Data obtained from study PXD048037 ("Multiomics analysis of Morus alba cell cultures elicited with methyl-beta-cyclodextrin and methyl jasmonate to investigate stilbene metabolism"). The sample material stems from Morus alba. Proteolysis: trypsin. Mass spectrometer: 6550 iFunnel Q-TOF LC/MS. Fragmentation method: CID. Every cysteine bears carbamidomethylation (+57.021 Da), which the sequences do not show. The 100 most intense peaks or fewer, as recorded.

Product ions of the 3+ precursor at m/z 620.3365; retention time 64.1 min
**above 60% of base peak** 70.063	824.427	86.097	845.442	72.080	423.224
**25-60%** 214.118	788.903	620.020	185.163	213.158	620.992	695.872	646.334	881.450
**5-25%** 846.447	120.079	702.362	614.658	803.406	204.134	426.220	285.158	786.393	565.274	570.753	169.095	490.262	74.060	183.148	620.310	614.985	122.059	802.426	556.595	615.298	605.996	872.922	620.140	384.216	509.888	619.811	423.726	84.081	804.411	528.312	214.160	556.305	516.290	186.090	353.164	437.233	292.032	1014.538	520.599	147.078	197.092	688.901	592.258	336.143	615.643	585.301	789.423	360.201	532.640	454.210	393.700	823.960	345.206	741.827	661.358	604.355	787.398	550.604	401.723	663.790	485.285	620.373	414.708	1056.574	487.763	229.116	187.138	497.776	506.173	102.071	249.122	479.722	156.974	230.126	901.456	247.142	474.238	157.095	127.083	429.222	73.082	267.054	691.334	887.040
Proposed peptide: LVVEDFTPLPSK[Carbamyl]GQTGK
Est. probability: 0.65
Other candidates: LVVEDFTPLPSKGQTGK[Carbamyl], 0.25
Same sequence; the site is what is uncertain.
Neutral mass: 1857.988 Da
Interpreted peaks, assuming the first:
70.063 → imm(P)
72.080 → imm(V)
74.060 → y1++
84.081 → imm(K-NH3)
86.097 → imm(L/I)
120.079 → imm(F)
185.163 → a2
204.134 → y2
213.158 → b2
214.160 → b2 isotope
414.708 → y8-NH3++
423.224 → y8++
423.726 → y8++ isotope
490.262 → y5
556.305 → b5
614.658 → prec-NH3+++
661.358 → y6
786.393 → b7-H2O
787.398 → b7-H2O isotope
845.442 → y8
846.447 → y8 isotope
901.456 → b8
1014.538 → b9